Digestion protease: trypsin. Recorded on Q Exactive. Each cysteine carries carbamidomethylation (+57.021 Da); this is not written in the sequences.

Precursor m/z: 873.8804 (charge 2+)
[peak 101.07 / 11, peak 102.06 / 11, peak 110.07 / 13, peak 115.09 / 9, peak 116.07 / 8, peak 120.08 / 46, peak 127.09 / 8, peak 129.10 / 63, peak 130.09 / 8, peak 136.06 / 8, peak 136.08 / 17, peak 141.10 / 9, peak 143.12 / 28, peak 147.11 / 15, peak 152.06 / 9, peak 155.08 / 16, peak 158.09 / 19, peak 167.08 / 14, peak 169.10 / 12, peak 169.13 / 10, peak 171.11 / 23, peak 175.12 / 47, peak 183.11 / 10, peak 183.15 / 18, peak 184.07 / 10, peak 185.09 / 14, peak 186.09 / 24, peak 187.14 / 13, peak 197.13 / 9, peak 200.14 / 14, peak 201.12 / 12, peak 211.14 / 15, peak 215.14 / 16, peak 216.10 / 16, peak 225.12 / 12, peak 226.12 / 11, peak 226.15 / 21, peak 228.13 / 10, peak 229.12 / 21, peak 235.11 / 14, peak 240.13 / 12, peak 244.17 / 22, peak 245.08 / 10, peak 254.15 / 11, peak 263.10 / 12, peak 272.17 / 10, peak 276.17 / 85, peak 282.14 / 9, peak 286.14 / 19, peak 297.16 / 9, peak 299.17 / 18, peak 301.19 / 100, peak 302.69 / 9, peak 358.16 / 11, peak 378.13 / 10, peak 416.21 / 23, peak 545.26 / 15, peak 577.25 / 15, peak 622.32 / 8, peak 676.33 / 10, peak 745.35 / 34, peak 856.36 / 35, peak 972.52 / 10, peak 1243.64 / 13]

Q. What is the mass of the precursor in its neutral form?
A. 1745.746 Da, where the mass equals 2 times (m/z − 1.00728).

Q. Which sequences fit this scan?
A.
  GIDFDEVKS[Phospho]VGEDTR (99%)

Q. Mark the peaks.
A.
102.06	immonium E
120.08	immonium F
143.12	a2
158.09	y1-NH3
171.11	b2
175.12	y1
276.17	y2
286.14	b3
378.13	int DFD
577.25	y5
676.33	y6
745.35	y7-H3PO4

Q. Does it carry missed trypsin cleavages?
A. n = 1; after K8.

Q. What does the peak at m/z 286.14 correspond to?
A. m/z 286.14 is labelled b3, which refers to the first 3 residues (GID), charge 1+.